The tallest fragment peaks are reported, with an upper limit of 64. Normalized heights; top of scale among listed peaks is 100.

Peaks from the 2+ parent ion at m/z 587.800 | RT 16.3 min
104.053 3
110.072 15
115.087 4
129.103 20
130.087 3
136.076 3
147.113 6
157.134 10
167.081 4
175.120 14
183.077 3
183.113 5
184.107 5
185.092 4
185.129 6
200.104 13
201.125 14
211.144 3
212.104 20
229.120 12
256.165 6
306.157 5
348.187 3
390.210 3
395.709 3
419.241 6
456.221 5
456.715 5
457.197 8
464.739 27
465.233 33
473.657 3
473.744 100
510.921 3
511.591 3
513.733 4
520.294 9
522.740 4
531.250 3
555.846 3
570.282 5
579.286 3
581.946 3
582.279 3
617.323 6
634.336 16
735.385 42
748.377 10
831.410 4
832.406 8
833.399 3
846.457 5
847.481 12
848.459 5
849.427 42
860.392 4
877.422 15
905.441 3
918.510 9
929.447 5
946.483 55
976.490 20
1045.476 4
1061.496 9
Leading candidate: IDPNTNTLMR
Match confidence: 0.99
Competing matches: n/a
Modified residues: none; Monoisotopic mass: 1173.5812 Da; Explained intensity: 63%; Backbone bonds with an ion: 9 of 9; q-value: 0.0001; Residues whose order the peaks leave open: none
Assignments:
M immonium 104.053
y1 175.120
internal-PN-CO 184.107
a2 201.125
internal-PN 212.104
b2 229.120
y2 306.157
y3 419.241
y8-H2O++ 464.739
y8-NH3++ 465.233
y8++ 473.744
y4 520.294
y9-NH3++ 522.740
y9++ 531.250
prec-NH3++ 579.286
y5 634.336
y6 735.385
y7-H2O 831.410
y7-NH3 832.406
y7 849.427
y8-NH3 929.447
y8 946.483
y9 1061.496

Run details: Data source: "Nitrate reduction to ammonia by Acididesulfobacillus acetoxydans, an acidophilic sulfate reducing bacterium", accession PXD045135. The analysed material came from Acididesulfobacillus acetoxydans. Conditions of this sample: strain: DSM 29876; material: cells; medium: anoxic basal medium with glycerol and yeast extract; time: mid-exponential phase; treatment: sulfate as electron acceptor (20 mM sulfate). Protease used: trypsin. Spectra were acquired by HCD fragmentation; the instrument was Orbitrap Exploris 480.